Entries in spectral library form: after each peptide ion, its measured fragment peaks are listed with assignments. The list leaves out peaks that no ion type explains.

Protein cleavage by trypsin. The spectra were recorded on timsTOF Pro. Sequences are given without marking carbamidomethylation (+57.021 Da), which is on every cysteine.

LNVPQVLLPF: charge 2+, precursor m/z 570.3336
263.136=95 = y2+
376.220=33 = y3+
424.253=44 = b4+
438.264=100 = int. PQVL
551.346=76 = int. PQVLL
552.307=54 = b5+
634.348=71 = b6-NH3+
651.374=42 = b6+
747.435=16 = b7-NH3+
877.536=24 = b8+
Match probability: 85%

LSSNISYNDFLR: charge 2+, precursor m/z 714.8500
288.200=10 = y2+
384.180=12 = b4-H2O+
402.194=13 = b4+
515.274=34 = b5+
550.293=27 = y4+
827.400=15 = y6+
914.427=100 = y7+
1141.553=14 = y9+
Match probability: 99%

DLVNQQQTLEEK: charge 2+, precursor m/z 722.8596
229.112=15 = b2+
405.193=52 = y3+
442.226=18 = b4+
518.274=18 = y4+
550.761=21 = y9-NH3++
559.270=35 = y9++
600.290=26 = y10-NH3++
608.809=18 = y10++
619.321=51 = y5+
730.355=15 = y6-NH3+
858.407=35 = y7-NH3+
875.434=58 = y7+
1003.492=33 = y8+
1004.501=34 = y8+ isotope
1100.522=14 = y9-NH3+
1117.540=100 = y9+
Match probability: 99%